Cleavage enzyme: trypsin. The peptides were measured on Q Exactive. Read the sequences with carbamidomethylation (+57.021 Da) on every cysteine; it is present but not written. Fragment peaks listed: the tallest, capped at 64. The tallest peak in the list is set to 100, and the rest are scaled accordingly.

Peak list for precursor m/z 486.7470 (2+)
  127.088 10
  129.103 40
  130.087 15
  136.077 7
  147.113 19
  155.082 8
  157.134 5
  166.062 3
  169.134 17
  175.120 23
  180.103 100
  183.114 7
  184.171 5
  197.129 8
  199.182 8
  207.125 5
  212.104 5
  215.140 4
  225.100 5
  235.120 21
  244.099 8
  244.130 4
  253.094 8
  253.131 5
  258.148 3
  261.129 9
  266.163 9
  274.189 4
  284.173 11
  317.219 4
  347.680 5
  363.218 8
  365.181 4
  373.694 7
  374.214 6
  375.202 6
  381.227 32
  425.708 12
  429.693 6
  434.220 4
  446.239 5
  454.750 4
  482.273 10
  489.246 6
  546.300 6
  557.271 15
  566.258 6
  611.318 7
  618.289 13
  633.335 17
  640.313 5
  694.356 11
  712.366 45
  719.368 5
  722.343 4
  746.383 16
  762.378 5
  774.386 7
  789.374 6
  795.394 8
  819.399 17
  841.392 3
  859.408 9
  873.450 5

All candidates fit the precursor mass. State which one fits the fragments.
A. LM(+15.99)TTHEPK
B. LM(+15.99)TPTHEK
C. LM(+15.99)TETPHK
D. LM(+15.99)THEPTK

C fits best. The number of matched b and y ions is 5 for A, 5 for B, 8 for C and 5 for D.

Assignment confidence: very high, 99%
Identified fragments: 712.366 is y6; 129.103 is y1-18; 381.227 is y3; 147.113 is y1; 130.087 is y1-17; 284.173 is y2; 694.356 is y6-18; 482.273 is y4; 859.408 is y7; 266.163 is y2-18; 261.129 is b2; 363.218 is y3-18; 197.129 is b2-64; 611.318 is y5; 762.378 is b7-64; 347.680 is y6-18(2+); 454.750 is precursor-64(2+); 841.392 is y7-18